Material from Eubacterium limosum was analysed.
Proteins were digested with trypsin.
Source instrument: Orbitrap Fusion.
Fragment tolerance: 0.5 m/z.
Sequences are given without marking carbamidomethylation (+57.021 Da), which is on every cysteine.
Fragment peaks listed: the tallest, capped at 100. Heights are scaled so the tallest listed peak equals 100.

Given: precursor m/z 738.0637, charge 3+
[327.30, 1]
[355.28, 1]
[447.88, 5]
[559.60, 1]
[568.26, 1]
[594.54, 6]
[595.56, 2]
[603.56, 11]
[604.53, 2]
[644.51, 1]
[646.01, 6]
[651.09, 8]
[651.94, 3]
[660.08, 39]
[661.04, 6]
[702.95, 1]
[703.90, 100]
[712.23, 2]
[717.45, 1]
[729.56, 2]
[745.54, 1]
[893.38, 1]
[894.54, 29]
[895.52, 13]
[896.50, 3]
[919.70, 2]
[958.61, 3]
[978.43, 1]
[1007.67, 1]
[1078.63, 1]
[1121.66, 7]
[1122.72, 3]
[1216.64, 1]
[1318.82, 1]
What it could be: {"EQLGTGHAVLQALPFFENLK": "high"}
Modifications: none
Formula: C102H158N26O29
Precursor error: +0.2 ppm
Bond coverage: 2 of 19
Source protein: Bifunctional protein GlmU (glmU, A0AAC9QTF8)
Residues: 75-94
Precursor neutral mass: 2211.169 Da
Order taken from the database: E1-A12, P14-K20
Identified fragments:
594.54	b(12)-H2O 2+
603.56	b(12) 2+
651.09	b(13)-H2O 2+
660.08	b(13) 2+
894.54	y(7)
895.52	y(7) iso1